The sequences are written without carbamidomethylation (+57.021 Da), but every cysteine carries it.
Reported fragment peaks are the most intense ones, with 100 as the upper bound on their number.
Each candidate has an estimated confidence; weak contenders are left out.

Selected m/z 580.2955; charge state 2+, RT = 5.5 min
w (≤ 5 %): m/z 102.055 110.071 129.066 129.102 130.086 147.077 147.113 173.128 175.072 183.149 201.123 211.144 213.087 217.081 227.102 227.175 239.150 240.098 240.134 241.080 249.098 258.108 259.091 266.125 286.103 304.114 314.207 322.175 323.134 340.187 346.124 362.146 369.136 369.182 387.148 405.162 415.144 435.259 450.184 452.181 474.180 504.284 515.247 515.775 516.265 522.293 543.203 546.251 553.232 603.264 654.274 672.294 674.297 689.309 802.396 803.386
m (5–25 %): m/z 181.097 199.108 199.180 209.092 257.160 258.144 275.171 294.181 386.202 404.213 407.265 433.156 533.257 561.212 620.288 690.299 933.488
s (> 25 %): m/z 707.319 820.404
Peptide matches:
1) EPIISSEEQK [99%]
Modifications: none
Molecular formula: C49H82N12O20
Calculated mass: 1158.5768 Da
Share of listed intensity explained: 81%
Backbone bonds with an ion: 9 of 9
Measured neutral mass: 1158.576 Da
Residues the ladder does not order: none
Matched peaks: 102.055 a1+ | 129.102 y1-H2O+ | 130.086 y1-NH3+ | 147.077 internal SS-CO | 147.113 y1+ | 173.128 internal IS-CO | 175.072 internal SS | 183.149 internal PI-CO | 199.108 a2+ | 199.180 internal II-CO | 201.123 internal IS | 209.092 b2-H2O+ | 211.144 internal PI | 217.081 internal SE | 227.102 b2+ | 227.175 internal II | 240.098 internal EQ-H2O | 241.080 internal EE-H2O | 257.160 y2-H2O+ | 258.108 internal EQ | 258.144 y2-NH3+ | 259.091 internal EE | 275.171 y2+ | 286.103 internal SSE-H2O | 304.114 internal SSE | 314.207 internal IIS | 322.175 b3-H2O+ | 340.187 b3+ | 346.124 internal SEE | 386.202 y3-H2O+ | 387.148 internal EEQ | 404.213 y3+ | 433.156 internal SSEE | 435.259 b4-H2O+ | 474.180 internal SEEQ | 515.247 y4-H2O+ | 515.775 y9++ | 522.293 b5-H2O+ | 533.257 y4+ | 603.264 y5-NH3+ | 620.288 y5+ | 689.309 y6-H2O+ | 690.299 y6-NH3+ | 707.319 y6+ | 802.396 y7-H2O+ | 820.404 y7+ | 933.488 y8+

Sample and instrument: The sample was digested using trypsin. Recorded on Orbitrap Fusion Lumos.